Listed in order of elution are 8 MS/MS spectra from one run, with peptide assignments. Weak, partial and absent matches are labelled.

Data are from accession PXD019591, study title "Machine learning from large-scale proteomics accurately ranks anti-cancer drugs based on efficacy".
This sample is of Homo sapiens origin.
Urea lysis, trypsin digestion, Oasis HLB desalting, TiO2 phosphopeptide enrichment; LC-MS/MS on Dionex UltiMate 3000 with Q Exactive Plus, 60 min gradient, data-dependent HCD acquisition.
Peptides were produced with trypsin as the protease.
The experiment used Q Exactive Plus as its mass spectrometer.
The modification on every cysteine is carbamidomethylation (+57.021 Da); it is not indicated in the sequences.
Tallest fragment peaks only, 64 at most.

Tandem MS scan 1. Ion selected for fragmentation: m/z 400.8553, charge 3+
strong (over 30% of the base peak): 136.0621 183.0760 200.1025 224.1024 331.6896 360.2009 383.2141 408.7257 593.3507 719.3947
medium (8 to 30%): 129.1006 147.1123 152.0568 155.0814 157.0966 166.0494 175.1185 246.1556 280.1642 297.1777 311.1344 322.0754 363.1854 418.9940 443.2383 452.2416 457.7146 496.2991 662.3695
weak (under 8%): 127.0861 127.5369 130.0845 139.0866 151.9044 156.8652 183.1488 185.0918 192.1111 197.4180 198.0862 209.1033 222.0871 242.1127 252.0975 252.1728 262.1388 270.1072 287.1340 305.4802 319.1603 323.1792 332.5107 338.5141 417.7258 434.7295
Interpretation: AQSPGS[Phospho]PLHAR
Match probability: 99%
Alternatives: -
PTMs: phosphorylation on S6
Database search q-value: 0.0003
Protein match: Protein Shroom2 (SHROOM2, Q13796)
Stretches of unproven order: A1-Q2, P4-S6
Ions assigned: 331.69 = y6-H3PO4++; 408.73 = y8-H3PO4++; 360.20 = y7-H3PO4++; 593.35 = y5; 719.39 = y7-H3PO4; 383.21 = y3; 200.10 = b2; 224.10 = int SPG-H2O; 183.08 = b2-NH3; 175.12 = y1; 662.37 = y6-H3PO4; 157.10 = int SP-CO; 246.16 = y2; 496.30 = y4; 452.24 = y9-H3PO4++; 457.71 = y8++; 155.08 = int PG; 297.18 = y5++; 185.09 = int SP; 242.11 = int SPG; 192.11 = y3++; 127.09 = int PG-CO; 287.13 = b3; 305.48 = y8+++; 270.11 = b3-NH3; 209.10 = int HA

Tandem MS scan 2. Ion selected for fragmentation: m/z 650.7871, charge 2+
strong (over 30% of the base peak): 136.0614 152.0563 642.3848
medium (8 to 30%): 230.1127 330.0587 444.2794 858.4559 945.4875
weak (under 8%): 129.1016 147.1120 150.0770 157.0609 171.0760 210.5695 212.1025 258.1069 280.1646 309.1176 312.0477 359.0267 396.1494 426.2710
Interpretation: S[Phospho]STSSEPTPTVK
Match probability: 50%
Alternatives: SS[Phospho]TSSEPTPTVK (prob. 45%)
These differ only in where the modification sits.
Protein match: Cytospin-A (SPECC1L, Q69YQ0)
Ions assigned (top candidate): 642.38 = y6; 858.46 = y8; 444.28 = y4; 945.49 = y9; 129.10 = y1-H2O; 258.11 = b3-H3PO4; 426.27 = y4-H2O; 157.06 = b2-H3PO4; 147.11 = y1

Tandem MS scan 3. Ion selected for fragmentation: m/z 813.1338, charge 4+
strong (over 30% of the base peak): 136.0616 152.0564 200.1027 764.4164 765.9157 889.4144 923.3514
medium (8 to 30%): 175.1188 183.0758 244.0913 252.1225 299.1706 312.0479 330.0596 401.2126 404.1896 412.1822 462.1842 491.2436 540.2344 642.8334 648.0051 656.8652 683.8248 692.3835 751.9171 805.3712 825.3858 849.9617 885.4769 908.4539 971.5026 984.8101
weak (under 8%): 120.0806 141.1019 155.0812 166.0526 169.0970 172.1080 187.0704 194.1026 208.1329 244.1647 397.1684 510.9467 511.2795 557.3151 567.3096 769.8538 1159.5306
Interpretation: RAQVLATIHGHAGAFPAAGDAGEGAPGGGSS[Phospho]PER
Match probability: 75%
Alternatives: RAQVLATIHGHAGAFPAAGDAGEGAPGGGS[Phospho]SPER (prob. 15%)
These differ only in where the modification sits.
Protein match: Proline and serine-rich protein 2 (PROSER2, Q86WR7)
Ions assigned (top candidate): 765.92 = b15++; 200.10 = int AGA; 923.35 = y9; 825.39 = y9-H3PO4; 971.50 = b20++; 692.38 = b14++; 462.18 = y9++; 648.01 = b20+++; 849.96 = b17++; 299.17 = int AQV; 401.21 = y3; 885.48 = b18++; 175.12 = y1; 656.87 = b13++; 412.18 = int PAAGD; 244.09 = int AGD; 511.28 = b15+++ 13C; 510.95 = b15+++; 120.08 = immonium F

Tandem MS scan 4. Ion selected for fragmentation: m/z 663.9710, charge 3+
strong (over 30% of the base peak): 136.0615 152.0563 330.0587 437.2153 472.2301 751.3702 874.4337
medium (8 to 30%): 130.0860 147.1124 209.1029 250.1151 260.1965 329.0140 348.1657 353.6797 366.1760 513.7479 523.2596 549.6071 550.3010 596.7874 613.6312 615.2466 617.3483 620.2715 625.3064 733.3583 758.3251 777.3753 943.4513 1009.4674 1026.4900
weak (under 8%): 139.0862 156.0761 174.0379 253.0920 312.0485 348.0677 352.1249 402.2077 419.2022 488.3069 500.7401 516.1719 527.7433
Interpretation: LDHALNSPTS[Phospho]PCEEVIK
Match probability: 98%
Alternatives: -
PTMs: phosphorylation on S10
Protein match: Phytanoyl-CoA hydroxylase-interacting protein-like (PHYHIPL, Q96FC7)
Stretches of unproven order: L1-H3, N6-S7, P8-S10, E14-V15
Ions assigned: 472.23 = y8-H3PO4++; 437.22 = b4; 751.37 = b7; 874.43 = y7; 147.11 = y1; 733.36 = b7-H2O; 366.18 = b3; 943.45 = y8-H3PO4; 777.38 = y6; 550.30 = b5; 130.09 = y1-NH3; 260.20 = y2; 620.27 = y10++; 617.35 = y5; 209.10 = int HA; 348.17 = b3-H2O; 615.25 = int PCEEV; 488.31 = y4; 516.17 = int PCEE; 253.09 = int DH; 419.20 = b4-H2O

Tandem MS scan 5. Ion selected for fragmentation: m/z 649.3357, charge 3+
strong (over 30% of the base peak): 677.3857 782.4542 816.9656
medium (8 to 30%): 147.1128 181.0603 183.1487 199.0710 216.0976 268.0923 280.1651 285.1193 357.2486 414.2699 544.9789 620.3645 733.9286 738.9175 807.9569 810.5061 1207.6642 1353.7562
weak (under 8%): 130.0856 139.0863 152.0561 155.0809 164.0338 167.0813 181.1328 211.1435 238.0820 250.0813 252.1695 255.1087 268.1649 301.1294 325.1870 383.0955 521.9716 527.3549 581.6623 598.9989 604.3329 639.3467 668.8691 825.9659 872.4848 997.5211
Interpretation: SQS[Phospho]PINCIRPSVLGPLK
Match probability: 99%
Alternatives: -
PTMs: phosphorylation on S3
Protein match: PPP2R1A-PPP2R2A-interacting phosphatase regulator 1 (PABIR1, Q96E09)
Stretches of unproven order: S1-Q2, C7-R9, P10-V12, P15-L16
Ions assigned: 782.45 = y14++; 677.39 = y12++; 816.97 = y15-H3PO4++; 733.93 = y13++; 216.10 = b2; 199.07 = b2-NH3; 414.27 = y4; 620.36 = y11++; 147.11 = y1; 1353.76 = y12; 285.12 = b3-H3PO4; 183.15 = int PI-CO; 357.25 = y3; 810.51 = y8; 130.09 = y1-NH3; 521.97 = y14+++; 383.10 = b3; 211.14 = int PI; 527.35 = y5; 155.08 = int GP; 668.87 = y12-NH3++; 268.16 = int LGP; 325.19 = int PIN

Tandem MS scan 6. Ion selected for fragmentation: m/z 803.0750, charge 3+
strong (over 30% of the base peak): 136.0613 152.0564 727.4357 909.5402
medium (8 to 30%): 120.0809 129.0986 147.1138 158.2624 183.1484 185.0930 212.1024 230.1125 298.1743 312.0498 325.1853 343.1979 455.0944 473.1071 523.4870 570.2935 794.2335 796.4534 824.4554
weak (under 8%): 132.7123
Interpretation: QTLPISGSQTGSSGVIS[Phospho]PQELLK
Match probability: 90%
Alternatives: -
PTMs: phosphorylation on S17
Protein match: mRNA-decapping enzyme 1B (DCP1B, Q8IZD4)
Stretches of unproven order: Q1-T2, P4-S17, P18-L22
Ions assigned: 727.44 = y6; 909.54 = y8-H3PO4; 796.45 = y7-H3PO4; 325.19 = b3-H2O; 230.11 = b2; 212.10 = b2-H2O; 298.17 = int PIS; 343.20 = b3; 147.11 = y1

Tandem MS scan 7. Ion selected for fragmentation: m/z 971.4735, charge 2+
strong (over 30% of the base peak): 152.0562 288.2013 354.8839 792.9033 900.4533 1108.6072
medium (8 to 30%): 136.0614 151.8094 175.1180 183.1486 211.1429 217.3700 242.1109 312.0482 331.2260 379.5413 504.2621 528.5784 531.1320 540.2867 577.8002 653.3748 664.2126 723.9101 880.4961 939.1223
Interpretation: [Acetyl]-AQSS[Phospho]PQLDIQVLHDLR
Match probability: 70%
Alternatives: [Acetyl]-AQS[Phospho]SPQLDIQVLHDLR (prob. 25%)
These differ only in where the modification sits.
Protein match: TGF-beta-activated kinase 1 and MAP3K7-binding protein 3 (TAB3, Q8N5C8)
Ions assigned (top candidate): 288.20 = y2; 1108.61 = y9; 653.37 = y5; 175.12 = y1; 723.91 = y12++; 540.29 = y4; 880.50 = y7; 242.11 = b2

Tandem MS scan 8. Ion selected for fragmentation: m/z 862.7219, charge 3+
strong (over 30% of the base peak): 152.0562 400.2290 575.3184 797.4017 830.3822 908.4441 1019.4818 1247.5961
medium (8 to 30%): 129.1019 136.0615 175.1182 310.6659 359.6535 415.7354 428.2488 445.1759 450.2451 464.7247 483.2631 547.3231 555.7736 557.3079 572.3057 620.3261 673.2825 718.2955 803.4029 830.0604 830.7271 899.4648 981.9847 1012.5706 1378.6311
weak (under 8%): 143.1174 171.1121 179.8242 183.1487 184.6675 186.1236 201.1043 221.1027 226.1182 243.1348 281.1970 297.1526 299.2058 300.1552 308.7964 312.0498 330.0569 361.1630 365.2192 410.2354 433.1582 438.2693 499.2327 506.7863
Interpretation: KGLEFPMTDLDMLS[Phospho]PIHT[Phospho]PQR
Match probability: 99%
Alternatives: -
PTMs: phosphorylation on S14 and phosphorylation on T18
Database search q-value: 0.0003
Protein match: Target of Myb1 membrane trafficking protein (TOM1, O60784)
Stretches of unproven order: K1-G2, P6-M7, T8-D9, L10-D11, L13-S14, P15-I16, H17-T18, P19-Q20
Ions assigned: 400.23 = y3; 1247.60 = b11; 575.32 = b5; 1019.48 = b9; 620.33 = y5-H3PO4; 310.67 = y5-H3PO4++; 830.06 = prec-H3PO4+++; 483.26 = y4-H3PO4; 673.28 = int PMTDLD; 415.74 = y7-H3PO4++; 175.12 = y1; 359.65 = y5++; 1378.63 = b12; 803.40 = b7; 547.32 = a5; 464.72 = y7++; 555.77 = y9-H3PO4++; 445.18 = int PMTD; 557.31 = b5-H2O; 718.30 = y5; 428.25 = b4; 499.23 = y8-H3PO4++; 410.24 = b4-H2O; 281.20 = b3-H2O; 300.16 = int GLE; 299.21 = b3; 143.12 = int GL-CO; 243.13 = int LE; 186.12 = b2; 171.11 = int GL; 226.12 = int PQ